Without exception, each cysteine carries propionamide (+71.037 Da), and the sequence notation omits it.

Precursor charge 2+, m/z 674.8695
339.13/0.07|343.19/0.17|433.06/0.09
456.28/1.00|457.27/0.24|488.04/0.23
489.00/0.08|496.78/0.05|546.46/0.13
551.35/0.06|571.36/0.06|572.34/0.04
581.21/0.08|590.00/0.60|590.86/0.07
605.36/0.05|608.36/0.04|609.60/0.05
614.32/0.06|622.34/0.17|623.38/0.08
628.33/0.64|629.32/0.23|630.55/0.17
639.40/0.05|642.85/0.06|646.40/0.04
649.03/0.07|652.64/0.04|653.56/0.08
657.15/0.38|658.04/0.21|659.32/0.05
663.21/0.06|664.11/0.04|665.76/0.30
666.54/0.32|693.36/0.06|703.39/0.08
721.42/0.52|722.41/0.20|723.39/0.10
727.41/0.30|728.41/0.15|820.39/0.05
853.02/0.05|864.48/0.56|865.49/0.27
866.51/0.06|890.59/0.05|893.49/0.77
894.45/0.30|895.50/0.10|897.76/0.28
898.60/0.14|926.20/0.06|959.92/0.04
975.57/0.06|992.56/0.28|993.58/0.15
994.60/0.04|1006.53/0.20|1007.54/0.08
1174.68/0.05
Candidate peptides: {"GISVQHVGDLPAR": "secure"}
Formula: C58H97N19O18
Precursor error: -1.1 ppm
Share of listed intensity explained: 69%
Bond coverage: 11 of 12
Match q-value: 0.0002
Measured neutral mass: 1347.724 Da
Order not fixed by the main ion series: P11-A12
Ions assigned: y3 at 343.19; y4 at 456.28; y5 at 571.36; y6 at 628.33; y7 at 727.41; y8 at 864.48; y8++ at 433.06; y9 at 992.56; y9++ at 496.78; y10++ at 546.46; y11++ at 590.00; y12++ at 646.40; b6 at 622.34; b7 at 721.42; b9 at 893.49; b10 at 1006.53; b12 at 1174.68; y9-NH3 at 975.57; b4-H2O at 339.13; b6-NH3 at 605.36; b7-H2O at 703.39; a7 at 693.36; precursor-H2O++ at 665.76; b6 iso1 at 623.38; y6 iso1 at 629.32; b7 iso1 at 722.41; y7 iso1 at 728.41; y8 iso1 at 865.49; b9 iso1 at 894.45; y9 iso1 at 993.58; b10 iso1 at 1007.54

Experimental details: Experimental condition: run type: fraction series; organism: Methanosaeta and Candidatus Velamenicoccus archaeovorus (enrichment culture); material: cells; medium: methanogenic medium with limonene as carbon source; extract: 10 000 S pellet (10kS cells); fraction: gel slice 02. The peptides come from proteins digested with trypsin. Run on LTQ Orbitrap Velos, fragmented with CID. Fragments were measured at unit resolution, so match them within 0.5 m/z.